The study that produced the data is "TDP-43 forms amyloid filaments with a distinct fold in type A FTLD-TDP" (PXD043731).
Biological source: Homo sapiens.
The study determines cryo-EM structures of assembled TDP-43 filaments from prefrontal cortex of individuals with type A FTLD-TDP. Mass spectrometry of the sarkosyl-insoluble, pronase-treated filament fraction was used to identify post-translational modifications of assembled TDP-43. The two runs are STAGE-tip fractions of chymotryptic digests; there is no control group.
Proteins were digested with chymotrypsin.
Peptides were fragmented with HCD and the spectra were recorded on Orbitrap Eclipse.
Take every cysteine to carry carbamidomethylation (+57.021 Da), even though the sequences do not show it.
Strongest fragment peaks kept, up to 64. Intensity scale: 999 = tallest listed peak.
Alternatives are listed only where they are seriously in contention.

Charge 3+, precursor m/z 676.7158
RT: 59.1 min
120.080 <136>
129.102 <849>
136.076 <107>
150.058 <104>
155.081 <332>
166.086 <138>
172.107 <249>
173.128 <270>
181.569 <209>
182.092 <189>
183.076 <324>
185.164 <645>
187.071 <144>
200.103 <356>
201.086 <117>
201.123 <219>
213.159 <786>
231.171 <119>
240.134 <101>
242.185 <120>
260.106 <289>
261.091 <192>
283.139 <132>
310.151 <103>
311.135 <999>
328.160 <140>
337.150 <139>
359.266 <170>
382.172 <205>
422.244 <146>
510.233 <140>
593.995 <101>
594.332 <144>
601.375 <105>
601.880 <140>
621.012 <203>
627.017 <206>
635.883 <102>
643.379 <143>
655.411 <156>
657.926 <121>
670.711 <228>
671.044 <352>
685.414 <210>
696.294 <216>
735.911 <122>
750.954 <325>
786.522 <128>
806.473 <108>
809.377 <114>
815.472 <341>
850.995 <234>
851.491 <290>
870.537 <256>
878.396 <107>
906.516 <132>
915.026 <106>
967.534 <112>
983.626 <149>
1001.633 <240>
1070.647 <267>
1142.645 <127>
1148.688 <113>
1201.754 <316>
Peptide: QAQAEGEISLSKGEKIKVL
Estimated confidence: 99%
Modifications: none
Formula: C88H154N24O30
Error: -0.3 ppm
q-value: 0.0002
Source protein: SH3 and multiple ankyrin repeat domains protein 1 (SHANK1, Q9Y566)
Precursor neutral mass: 2027.126 Da
Residues whose order the peaks leave open: Q1-A2, G6-E7, S9-L10, S11-K12, G13-I16, V18-L19
Ions assigned:
311.14	b3-NH3
213.16	y2-H2O
200.10	b2
671.04	parent-NH3^3
815.47	y15^2
750.95	y14^2
183.08	b2-NH3
1201.75	y11
851.49	y16^2+i
173.13	int(IS-CO)
172.11	a2
1001.63	y9
851.00	y16^2
670.71	parent-H2O^3
201.12	int(IS)
696.29	b7-H2O
382.17	b4-NH3
182.09	b2-H2O
359.27	y3
983.63	y9-H2O
187.07	int(EG)
510.23	b5-H2O
328.16	b3
601.88	y11^2+i
906.52	y17-NH3^2
786.52	y7
657.93	y12^2
242.19	int(KI)
231.17	y2
201.09	int(AE)
809.38	b8-H2O
806.47	y15-H2O^2
915.03	y17^2
601.38	y11^2
310.15	b3-H2O